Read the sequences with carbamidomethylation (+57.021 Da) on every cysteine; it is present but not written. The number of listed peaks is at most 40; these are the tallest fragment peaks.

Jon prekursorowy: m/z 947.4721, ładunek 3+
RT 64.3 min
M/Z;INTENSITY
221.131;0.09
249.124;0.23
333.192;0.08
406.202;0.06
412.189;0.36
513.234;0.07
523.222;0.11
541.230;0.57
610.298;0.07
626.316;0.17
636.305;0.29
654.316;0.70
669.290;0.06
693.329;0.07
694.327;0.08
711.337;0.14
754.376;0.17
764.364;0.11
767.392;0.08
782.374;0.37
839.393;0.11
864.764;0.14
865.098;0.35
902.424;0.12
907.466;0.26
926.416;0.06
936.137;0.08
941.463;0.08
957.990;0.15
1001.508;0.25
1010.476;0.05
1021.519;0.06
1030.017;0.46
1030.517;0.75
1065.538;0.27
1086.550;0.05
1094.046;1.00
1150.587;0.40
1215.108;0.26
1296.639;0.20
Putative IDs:
#1 TFYELGAGSIPSVISNVTKAHYGDWK (0.90)
Cleavages seen: 9 of 25 | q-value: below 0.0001 | Residues the ladder does not order: T1-F2, I10-D24, W25-K26
Annotated peaks: y2 +WK = 333.19, y17^2 = 957.99, y18^2 +S = 1001.51, y19^2 +G = 1030.02, y20^2 +A = 1065.54, y21^2 +G = 1094.05, y22^2 +L = 1150.59, y23^2 +E = 1215.11, y24^2 +Y = 1296.64, y24^3 = 864.76, b2 +TF = 249.12, b3 +Y = 412.19, b4 +E = 541.23, b5 +L = 654.32, b6 +G = 711.34, b7 +A = 782.37, b8 +G = 839.39, b9 +S = 926.42, y12-18^2 = 694.33, b4-18 = 523.22, b5-18 = 636.31, b6-18 = 693.33, b7-18 = 764.36, b10-18 = 1021.52, a2 = 221.13, a5 = 626.32, p-18^3 = 941.46, y24^3 isotope = 865.10, y19^2 isotope = 1030.52

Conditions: The origin of the sample is Adineta vaga. The sample: material: whole animal soluble protein extract. enzyme=trypsin. Spectra from timsTOF Pro.